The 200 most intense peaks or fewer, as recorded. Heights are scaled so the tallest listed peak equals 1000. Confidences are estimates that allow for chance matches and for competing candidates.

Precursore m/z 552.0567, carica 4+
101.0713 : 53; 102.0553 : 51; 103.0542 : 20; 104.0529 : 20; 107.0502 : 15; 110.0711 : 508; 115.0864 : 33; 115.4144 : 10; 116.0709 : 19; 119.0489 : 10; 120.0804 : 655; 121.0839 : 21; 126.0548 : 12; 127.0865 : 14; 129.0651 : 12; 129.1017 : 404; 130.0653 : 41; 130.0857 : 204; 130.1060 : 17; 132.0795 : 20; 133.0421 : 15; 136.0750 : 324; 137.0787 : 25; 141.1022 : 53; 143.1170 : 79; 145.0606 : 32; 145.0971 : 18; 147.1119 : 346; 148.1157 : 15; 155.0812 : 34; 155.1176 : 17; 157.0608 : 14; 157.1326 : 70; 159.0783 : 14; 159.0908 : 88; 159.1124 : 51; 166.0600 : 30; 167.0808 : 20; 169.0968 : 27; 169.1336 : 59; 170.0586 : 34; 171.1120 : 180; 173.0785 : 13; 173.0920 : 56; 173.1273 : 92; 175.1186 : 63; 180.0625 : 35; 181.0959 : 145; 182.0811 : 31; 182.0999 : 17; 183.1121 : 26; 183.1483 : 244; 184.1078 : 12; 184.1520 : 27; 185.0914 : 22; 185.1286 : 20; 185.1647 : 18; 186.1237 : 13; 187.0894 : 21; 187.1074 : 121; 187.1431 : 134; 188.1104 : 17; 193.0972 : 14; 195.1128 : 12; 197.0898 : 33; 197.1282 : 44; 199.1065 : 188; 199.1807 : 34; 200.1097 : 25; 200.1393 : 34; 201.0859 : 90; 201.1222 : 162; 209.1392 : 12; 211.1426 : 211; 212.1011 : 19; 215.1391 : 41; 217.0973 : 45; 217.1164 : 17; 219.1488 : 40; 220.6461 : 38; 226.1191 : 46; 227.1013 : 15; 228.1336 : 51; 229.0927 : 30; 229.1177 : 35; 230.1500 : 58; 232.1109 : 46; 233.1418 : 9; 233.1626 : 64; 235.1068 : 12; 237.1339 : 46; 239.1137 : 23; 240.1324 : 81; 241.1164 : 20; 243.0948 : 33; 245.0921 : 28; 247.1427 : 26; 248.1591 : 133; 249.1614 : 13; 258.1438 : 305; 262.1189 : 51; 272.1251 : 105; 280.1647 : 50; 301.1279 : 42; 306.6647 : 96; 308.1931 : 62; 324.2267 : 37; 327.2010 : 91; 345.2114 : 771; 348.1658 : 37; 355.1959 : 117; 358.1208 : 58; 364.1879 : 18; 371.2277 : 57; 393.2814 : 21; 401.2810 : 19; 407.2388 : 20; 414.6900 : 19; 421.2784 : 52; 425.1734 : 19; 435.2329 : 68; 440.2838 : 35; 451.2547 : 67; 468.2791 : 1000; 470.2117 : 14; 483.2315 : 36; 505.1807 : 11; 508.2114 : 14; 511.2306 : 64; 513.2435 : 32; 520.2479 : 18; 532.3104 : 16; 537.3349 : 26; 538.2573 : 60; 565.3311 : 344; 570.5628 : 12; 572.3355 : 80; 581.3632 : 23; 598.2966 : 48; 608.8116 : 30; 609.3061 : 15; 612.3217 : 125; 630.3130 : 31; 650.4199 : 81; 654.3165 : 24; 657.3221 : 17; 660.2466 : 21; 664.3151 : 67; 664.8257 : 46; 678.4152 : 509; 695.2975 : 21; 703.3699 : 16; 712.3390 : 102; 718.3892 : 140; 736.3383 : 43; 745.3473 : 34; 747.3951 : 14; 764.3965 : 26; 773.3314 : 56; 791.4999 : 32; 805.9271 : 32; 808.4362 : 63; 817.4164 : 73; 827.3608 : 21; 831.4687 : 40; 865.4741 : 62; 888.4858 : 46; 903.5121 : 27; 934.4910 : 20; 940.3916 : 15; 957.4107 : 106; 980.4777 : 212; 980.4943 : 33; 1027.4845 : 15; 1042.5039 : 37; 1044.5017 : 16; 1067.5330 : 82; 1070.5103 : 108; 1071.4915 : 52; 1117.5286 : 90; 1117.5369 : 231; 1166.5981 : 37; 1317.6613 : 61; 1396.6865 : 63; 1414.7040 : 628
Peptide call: KEPIPILPTVHYNMGGIPTK
Confidence in the match: very high
PTMs: none | Calculated mass: 2204.2027 Da | Intensity explained: 64% | Bond coverage: 16 of 19 | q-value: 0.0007 | From protein: Succinate dehydrogenase [ubiquinone] flavoprotein subunit, mitochondrial (DASC09_063460, A0AAV5QX09)
Fragment ions: 102.06 E immonium, 104.05 M immonium, 110.07 H immonium, 116.07 y2-NH3++, 129.10 y1-H2O+, 130.09 y1-NH3+, 130.11 y1-H2O+ 13C, 136.08 Y immonium, 137.08 Y immonium 13C, 143.12 internal-GI-CO, 147.11 y1+, 148.12 y1+ 13C, 169.10 b3-H2O++, 171.11 internal-GI, 173.13 internal-TV-CO, 181.10 internal-PT-H2O, 182.10 internal-PT-H2O 13C, 183.11 internal-TV-H2O, 183.15 internal-PI-CO, 184.15 internal-PI-CO 13C, 199.11 internal-PT, 200.11 internal-PT 13C, 201.12 internal-TV, 209.14 internal-VH-CO, 211.14 internal-PI, 220.65 y4-H2O++, 227.10 internal-EP, 228.13 internal-GGI, 230.15 a2+, 237.13 internal-VH, 240.13 b2-H2O+, 241.12 b2-NH3+, 248.16 y2+, 249.16 y2+ 13C, 258.14 b2+, 301.13 internal-HY, 308.19 internal-PIP, 324.23 internal-IPI, 327.20 a3+, 345.21 y3+, 355.20 b3+, 421.28 internal-PIPI, 435.23 internal-PTVH, 440.28 y4-H2O+, 451.25 b4-NH3+, 468.28 b4+, 537.33 a5+, 565.33 b5+, 572.34 y6+, 598.30 internal-PTVHY, 608.81 y11++, 650.42 a6+, 678.42 b6+, 703.37 y7+, 712.34 internal-PTVHYN, 764.40 y14++, 791.50 b7+, 808.44 b14-H2O++, 817.42 y8+, 980.48 y9+, 1117.54 y10+, 1317.66 y12+, 1396.69 y13-H2O+, 1414.70 y13+

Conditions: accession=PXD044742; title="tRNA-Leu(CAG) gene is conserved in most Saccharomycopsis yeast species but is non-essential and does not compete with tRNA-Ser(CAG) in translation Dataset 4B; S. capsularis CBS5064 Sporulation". The biological material was derived from Saccharomycopsis capsularis. Conditions of this sample: strain: CBS 5064; material: cells; treatment: sporulation conditions; medium: YM agar; time: 24 days at 25 °C. Proteins were proteolysed with trypsin. Measured on Q Exactive. Multiply charged fragments may be listed at their singly charged m/z, since the data were charge-deconvoluted.